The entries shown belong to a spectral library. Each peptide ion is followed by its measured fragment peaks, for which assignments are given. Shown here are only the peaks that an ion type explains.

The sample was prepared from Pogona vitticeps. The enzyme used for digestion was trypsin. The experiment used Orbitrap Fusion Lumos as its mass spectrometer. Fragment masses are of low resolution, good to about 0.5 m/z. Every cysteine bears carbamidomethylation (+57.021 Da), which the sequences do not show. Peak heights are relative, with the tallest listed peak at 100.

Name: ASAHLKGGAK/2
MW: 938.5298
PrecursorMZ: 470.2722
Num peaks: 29
159.1 6 b(2)
200.2 3 y(2)-18
212.1 8 b(3)-18
275.3 5 y(3)
332.2 19 y(4)
339.2 17 a(4)
349.1 3 b(4)-18
356.0 87 y(7)^2+
367.2 23 b(4)
391.4 67 y(8)^2+
425.9 9 y(9)-18^2+
435.0 71 y(9)^2+
452.3 24 a(5)
460.4 34 y(5)
461.5 100 precursor-18^2+
480.3 23 b(5)
573.4 68 y(6)
608.4 8 b(6)
665.5 6 b(7)
692.5 6 y(7)-18
694.5 4 a(8)
710.5 44 y(7)
722.4 11 b(8)
763.5 3 y(8)-18
765.5 8 a(9)
775.5 4 b(9)-18
781.5 29 y(8)
793.5 34 b(9)
868.6 7 y(9)
Certainty: 0.99